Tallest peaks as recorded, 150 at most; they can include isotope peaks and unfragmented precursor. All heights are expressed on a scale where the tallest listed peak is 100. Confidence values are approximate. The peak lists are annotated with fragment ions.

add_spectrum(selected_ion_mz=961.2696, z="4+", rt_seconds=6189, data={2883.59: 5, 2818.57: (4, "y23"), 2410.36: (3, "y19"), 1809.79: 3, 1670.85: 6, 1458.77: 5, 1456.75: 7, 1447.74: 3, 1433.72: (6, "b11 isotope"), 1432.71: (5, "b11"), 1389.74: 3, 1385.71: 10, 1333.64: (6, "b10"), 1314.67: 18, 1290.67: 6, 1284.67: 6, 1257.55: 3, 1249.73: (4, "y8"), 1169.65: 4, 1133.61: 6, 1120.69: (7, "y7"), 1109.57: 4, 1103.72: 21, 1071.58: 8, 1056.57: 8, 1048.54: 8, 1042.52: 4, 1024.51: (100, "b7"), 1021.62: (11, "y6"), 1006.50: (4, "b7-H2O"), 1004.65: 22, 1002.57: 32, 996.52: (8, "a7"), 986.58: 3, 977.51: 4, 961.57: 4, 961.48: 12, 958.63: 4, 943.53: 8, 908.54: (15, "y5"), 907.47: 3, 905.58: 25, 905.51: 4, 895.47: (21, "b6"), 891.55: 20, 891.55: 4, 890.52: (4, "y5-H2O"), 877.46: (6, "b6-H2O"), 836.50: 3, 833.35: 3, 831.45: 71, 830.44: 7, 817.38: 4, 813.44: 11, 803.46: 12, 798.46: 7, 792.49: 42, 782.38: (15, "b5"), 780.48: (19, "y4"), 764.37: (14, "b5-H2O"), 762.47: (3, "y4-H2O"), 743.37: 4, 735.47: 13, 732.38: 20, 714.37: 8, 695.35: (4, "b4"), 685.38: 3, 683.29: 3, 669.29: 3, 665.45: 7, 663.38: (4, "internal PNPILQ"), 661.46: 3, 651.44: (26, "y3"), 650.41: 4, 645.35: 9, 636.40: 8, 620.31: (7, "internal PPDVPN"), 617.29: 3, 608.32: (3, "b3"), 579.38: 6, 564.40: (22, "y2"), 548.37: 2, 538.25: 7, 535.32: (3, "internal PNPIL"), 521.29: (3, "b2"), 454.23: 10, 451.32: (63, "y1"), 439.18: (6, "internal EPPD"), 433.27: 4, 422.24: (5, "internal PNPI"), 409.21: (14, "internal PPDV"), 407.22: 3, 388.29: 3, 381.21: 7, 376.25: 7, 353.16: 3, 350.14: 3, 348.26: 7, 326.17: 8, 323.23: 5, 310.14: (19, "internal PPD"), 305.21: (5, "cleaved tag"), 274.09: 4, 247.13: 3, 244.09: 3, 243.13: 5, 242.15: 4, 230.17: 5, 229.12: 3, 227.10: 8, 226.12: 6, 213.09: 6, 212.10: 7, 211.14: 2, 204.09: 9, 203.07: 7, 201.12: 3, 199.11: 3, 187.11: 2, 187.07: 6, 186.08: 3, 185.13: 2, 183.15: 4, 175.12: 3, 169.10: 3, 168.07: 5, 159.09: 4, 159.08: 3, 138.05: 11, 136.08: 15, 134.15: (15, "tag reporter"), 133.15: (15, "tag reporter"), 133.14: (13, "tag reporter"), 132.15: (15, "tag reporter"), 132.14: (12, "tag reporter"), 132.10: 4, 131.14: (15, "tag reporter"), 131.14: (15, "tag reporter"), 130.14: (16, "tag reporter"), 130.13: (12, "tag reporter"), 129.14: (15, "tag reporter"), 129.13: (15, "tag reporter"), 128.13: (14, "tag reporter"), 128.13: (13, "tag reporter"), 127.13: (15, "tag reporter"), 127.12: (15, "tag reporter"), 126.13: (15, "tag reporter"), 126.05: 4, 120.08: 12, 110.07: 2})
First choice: [+304.2071]-SESSSLEPPDVPNPILQNEAALEVLQESIK[+304.2071] (99%)
Modifications: a TMTpro tag on the N-terminus and a TMTpro tag on K30
Chemical formula: C156[13C]14H279N37[15N]4O58
Theoretical neutral mass: 3841.0494 Da
Mass error: -0.0 ppm
Intensity explained: 47%
Bonds covered: 16 of 29
Protein match: TATA-box binding protein associated factor 5 like 1 (Taf5l1, A0ABK0M2M1)
Observed mass: 3841.049 Da
Residues whose order the peaks leave open: S1-E2, P8-D10, P12-L22

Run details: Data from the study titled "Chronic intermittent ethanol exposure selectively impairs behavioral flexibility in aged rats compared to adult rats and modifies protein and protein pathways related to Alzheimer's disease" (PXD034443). The sample comes from Rattus norvegicus. Cleavage enzyme: trypsin. The data come from Q Exactive HF.